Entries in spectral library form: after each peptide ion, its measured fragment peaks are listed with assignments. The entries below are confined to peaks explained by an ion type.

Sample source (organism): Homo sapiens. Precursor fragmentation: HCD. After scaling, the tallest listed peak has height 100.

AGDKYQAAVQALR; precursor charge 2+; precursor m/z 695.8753
136.08 4 immonium Y
158.09 4 y(1)-NH3
175.12 17 y(1)
244.09 5 b(3)
244.13 18 int. DK
271.18 3 y(2)-NH3
288.20 7 y(2)
292.13 5 int. YQ
354.18 11 b(4)-H2O
359.24 9 y(3)
372.19 15 b(4)
470.27 5 y(4)-NH3
487.30 20 y(4)
507.26 7 a(5)
517.24 29 b(5)-H2O
535.25 35 b(5)
552.28 4 b(11)^2
574.34 9 y(10)^2
586.37 22 y(5)
657.41 47 y(6)
663.31 6 b(6)
687.37 8 prec-NH3^2
728.44 83 y(7)
734.35 5 b(7)
839.48 22 y(8)-NH3
856.50 100 y(8)
904.46 2 b(9)
1002.54 5 y(9)-NH3
1019.56 98 y(9)
Confidence in the match: 99%

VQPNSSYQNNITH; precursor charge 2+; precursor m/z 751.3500
110.07 49 immonium H
136.08 10 immonium Y
156.08 90 y(1)
184.11 12 int. PN-CO
211.11 82 b(2)-NH3
212.10 65 int. PN
228.13 87 b(2)
239.11 19 y(2)-H2O
257.12 91 y(2)
299.13 38 int. PNS
370.21 13 y(3)
484.25 10 y(4)
598.30 40 y(5)
628.79 13 y(11)-H2O^2
629.28 17 y(11)-NH3^2
637.79 80 y(11)^2
889.41 44 y(7)
976.45 33 y(8)
1046.45 11 y(9)-NH3
1063.48 59 y(9)
1177.52 13 y(10)
1257.55 16 y(11)-NH3
1258.55 18 y(11)-NH3 iso1
1274.58 100 y(11)
Confidence in the match: 90%

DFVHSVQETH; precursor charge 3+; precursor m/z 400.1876
110.07 55 immonium H
120.08 39 immonium F
156.08 68 y(1)
209.14 10 int. VH-CO
225.10 11 int. HS
235.11 100 a(2)
237.13 50 int. VH
239.11 17 y(2)-H2O
257.12 36 y(2)
263.10 6 b(2)
306.16 7 int. VHS-H2O
324.17 8 int. VHS
341.15 5 int. QET-H2O
359.16 5 int. QET
368.16 14 y(3)-H2O
386.17 8 y(3)
410.19 11 y(7)-H2O^2
410.69 11 y(7)-H2O^2 iso1
419.20 14 y(7)^2
459.72 5 y(8)-H2O^2
496.21 10 y(4)-H2O
497.20 25 y(4)-NH3
613.29 6 y(5)
682.32 6 y(6)-H2O
700.33 21 y(6)
Confidence in the match: 99%

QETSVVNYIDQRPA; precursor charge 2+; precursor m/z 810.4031
187.11 13 y(2)
230.11 17 a(2)
240.10 15 b(2)-H2O
241.08 12 b(2)-NH3
258.11 25 b(2)
341.15 9 b(3)-H2O
342.13 17 b(3)-NH3
343.21 14 y(3)
359.16 12 b(3)
428.18 12 b(4)-H2O
429.16 11 b(4)-NH3
471.27 93 y(4)
527.25 16 b(5)-H2O
528.23 13 b(5)-NH3
586.29 38 y(5)
627.30 8 b(6)-NH3
699.38 36 y(6)
801.40 61 prec-H2O^2
862.44 35 y(7)
904.40 10 b(8)-NH3
959.46 9 y(8)-NH3
976.48 99 y(8)
1075.55 100 y(9)
1131.53 12 b(10)-H2O
1174.62 16 y(10)
1261.65 23 y(11)
1362.70 35 y(12)
Confidence in the match: 99%

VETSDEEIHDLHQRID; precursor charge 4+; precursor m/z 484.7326
102.06 33 immonium E
110.07 94 immonium H
161.09 28 int. TS-CO
189.09 15 int. TS
201.12 100 a(2)
203.07 16 int. SD
217.08 26 int. DE-CO
229.12 36 b(2)
245.08 20 int. DE
253.09 21 int. HD
325.67 41 y(5)-H2O^2
334.68 16 y(5)^2
382.21 14 y(6)-H2O^2
391.22 14 y(6)^2
513.28 18 y(4)-H2O
517.26 50 y(8)^2
531.29 26 y(4)
573.81 19 y(9)^2
668.35 21 y(5)
693.84 14 y(11)-H2O^2
702.85 13 y(11)^2
760.36 22 y(12)^2
781.43 20 y(6)
803.88 19 y(13)^2
896.46 24 y(7)
1033.52 17 y(8)
Confidence in the match: 99%